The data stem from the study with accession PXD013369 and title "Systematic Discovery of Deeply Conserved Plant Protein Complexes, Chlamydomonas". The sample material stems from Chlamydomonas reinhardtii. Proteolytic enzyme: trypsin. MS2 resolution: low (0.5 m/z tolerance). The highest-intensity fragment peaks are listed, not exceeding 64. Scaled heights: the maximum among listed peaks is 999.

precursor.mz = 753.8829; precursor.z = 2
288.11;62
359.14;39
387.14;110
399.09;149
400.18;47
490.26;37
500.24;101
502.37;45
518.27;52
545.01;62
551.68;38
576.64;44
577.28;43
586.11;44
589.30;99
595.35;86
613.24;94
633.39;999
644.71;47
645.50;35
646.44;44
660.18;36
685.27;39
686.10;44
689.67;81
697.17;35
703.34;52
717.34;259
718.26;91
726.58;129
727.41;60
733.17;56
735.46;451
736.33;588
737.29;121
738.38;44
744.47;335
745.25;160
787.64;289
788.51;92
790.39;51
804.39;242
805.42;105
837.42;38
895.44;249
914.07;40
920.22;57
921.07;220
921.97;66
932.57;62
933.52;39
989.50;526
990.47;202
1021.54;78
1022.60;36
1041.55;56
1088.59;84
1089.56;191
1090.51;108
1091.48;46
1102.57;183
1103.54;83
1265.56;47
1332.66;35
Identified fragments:
| m/z | ion |
|---|---|
| 502.37 | y4 |
| 589.30 | y5 |
| 717.34 | y7 |
| 359.14 | y7 2+ |
| 804.39 | y8 |
| 932.57 | y9 |
| 989.50 | y10 |
| 1102.57 | y11 |
| 518.27 | b5 |
| 703.34 | b7 |
| 790.39 | b8 |
| 1332.66 | b14 |
| 387.14 | b4-H2O |
| 500.24 | b5-H2O |
| 685.27 | b7-H2O |
| 490.26 | a5 |
| 744.47 | parent-H2O 2+ |
| 718.26 | y7 isotope |
| 805.42 | y8 isotope |
| 933.52 | y9 isotope |
| 990.47 | y10 isotope |
| 1103.54 | y11 isotope |
Possible sequences:
  MSSVLGQSGASDVIR, firm
Mods: none
Chemical formula: C61H107N19O23S
Monoisotopic mass: 1505.7508 Da
Error: +0.3 ppm
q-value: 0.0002
Source protein: Potassium channel tetramerisation-type BTB domain-containing protein (CHLRE_16g679876v5, A0A2K3CU14)
Protein positions: 93-107
Species: Chlamydomonas reinhardtii
Measured neutral mass: 1505.751 Da
Residues whose order the peaks leave open: M1-V4, G9-A10, D12-I14